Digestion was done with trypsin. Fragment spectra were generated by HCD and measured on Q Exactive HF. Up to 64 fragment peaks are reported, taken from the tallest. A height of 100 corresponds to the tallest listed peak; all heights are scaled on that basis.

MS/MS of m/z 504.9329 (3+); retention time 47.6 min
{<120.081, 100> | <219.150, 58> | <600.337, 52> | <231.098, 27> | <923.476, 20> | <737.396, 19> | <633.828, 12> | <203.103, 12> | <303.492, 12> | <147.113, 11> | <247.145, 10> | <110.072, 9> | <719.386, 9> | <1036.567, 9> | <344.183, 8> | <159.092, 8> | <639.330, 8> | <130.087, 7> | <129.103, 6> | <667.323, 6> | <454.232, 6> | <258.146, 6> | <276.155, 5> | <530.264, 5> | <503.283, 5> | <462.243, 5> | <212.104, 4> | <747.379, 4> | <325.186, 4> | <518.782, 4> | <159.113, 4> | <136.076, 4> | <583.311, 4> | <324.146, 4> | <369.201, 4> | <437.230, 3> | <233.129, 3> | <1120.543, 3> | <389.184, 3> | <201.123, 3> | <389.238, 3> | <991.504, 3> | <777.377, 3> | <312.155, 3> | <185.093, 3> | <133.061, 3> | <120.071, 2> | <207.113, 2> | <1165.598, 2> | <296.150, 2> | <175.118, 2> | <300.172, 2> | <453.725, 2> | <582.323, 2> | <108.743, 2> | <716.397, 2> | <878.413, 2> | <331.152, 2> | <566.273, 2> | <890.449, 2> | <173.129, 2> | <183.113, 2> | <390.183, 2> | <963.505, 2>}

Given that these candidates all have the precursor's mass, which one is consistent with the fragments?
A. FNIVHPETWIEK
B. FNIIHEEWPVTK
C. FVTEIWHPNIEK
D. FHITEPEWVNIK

Answer: C, FVTEIWHPNIEK.

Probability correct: 0.99
Assignments: [(120.081, "immonium F"), (219.150, "a2"), (600.337, "y5"), (231.098, "internal TE"), (923.476, "y7"), (737.396, "y6"), (633.828, "y10++"), (203.103, "internal TE-CO"), (147.113, "y1"), (247.145, "b2"), (110.072, "immonium H"), (719.386, "y6-H2O"), (1036.567, "y8"), (344.183, "internal TEI"), (159.092, "immonium W"), (130.087, "y1-NH3"), (129.103, "y1-H2O"), (454.232, "internal PNIE"), (258.146, "y2-H2O"), (276.155, "y2"), (530.264, "internal TEIW"), (503.283, "y4"), (462.243, "y7++"), (212.104, "internal PN"), (325.186, "internal PNI"), (518.782, "y8++"), (583.311, "y9++"), (324.146, "internal WH"), (369.201, "y6++"), (437.230, "internal IWH"), (201.123, "internal VT"), (389.238, "y3"), (1165.598, "y9"), (296.150, "internal WH-CO"), (300.172, "internal IW"), (453.725, "y7-NH3++"), (582.323, "y5-H2O"), (566.273, "internal EIWH"), (173.129, "internal VT-CO"), (183.113, "internal VT-H2O")]